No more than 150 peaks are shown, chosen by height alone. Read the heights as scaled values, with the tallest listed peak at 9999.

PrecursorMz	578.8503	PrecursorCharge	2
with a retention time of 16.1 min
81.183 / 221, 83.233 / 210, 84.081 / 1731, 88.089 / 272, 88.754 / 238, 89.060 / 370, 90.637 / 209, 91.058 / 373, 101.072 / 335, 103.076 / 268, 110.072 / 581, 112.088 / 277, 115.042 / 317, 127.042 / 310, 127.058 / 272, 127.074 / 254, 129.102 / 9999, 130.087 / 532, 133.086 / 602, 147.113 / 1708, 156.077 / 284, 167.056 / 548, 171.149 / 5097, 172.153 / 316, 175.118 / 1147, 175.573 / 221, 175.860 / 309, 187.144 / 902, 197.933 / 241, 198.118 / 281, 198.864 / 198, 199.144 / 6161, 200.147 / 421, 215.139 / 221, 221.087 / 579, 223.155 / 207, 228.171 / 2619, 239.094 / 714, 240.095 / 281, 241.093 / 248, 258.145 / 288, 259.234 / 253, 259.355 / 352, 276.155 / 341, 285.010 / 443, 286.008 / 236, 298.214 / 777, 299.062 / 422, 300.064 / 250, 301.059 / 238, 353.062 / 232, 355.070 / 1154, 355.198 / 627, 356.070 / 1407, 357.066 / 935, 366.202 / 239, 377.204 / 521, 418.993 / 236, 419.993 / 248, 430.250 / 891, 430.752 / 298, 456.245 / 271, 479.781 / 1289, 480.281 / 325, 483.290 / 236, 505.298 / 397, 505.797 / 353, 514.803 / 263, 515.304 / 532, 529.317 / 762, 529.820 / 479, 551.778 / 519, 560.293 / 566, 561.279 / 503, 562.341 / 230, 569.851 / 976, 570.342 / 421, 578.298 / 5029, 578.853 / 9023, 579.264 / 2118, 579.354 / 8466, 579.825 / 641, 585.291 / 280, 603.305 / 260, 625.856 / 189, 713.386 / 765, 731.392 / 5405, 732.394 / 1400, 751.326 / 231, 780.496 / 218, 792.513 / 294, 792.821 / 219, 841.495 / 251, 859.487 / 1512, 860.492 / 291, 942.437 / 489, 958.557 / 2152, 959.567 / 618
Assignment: VVVKPEKTEK
Est. probability: 0.99
Modifications: none | Monoisotopic mass: 1155.6863 Da | Precursor error: -0.2 ppm | Bonds covered: 8 of 9 | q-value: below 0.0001 | Species: Homo sapiens | Measured neutral mass: 1155.686 Da
Fragment annotation: 84.081: K-NH3 immonium, 129.102: y1-H2O, 130.087: y1-NH3, 147.113: y1, 171.149: a2, 172.153: a2 M+1, 199.144: b2, 200.147: b2 M+1, 228.171: int. VK, 258.145: y2-H2O, 276.155: y2, 298.214: b3, 355.198: int. KPE, 366.202: y6++, 377.204: y3, 430.250: y7++, 430.752: y7++ M+1, 456.245: int. PEKT, 479.781: y8++, 480.281: y8++ M+1, 483.290: int. KPEK, 505.298: y4, 529.317: y9++, 529.820: y9++ M+1, 569.851: p-H2O++, 570.342: p-NH3++, 578.853: p++, 579.354: p++ M+1, 585.291: int. PEKTE, 713.386: y6-H2O, 731.392: y6, 732.394: y6 M+1, 780.496: b7, 859.487: y7, 860.492: y7 M+1, 958.557: y8, 959.567: y8 M+1

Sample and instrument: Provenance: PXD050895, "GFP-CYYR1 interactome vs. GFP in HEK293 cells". Sample organism: Homo sapiens. Sample conditions: strain: HEK293; material: cell lysate; extract: GFP-Trap affinity pull-down. Cleavage enzyme: trypsin. MS instrument: Q Exactive HF-X | fragmentation: HCD.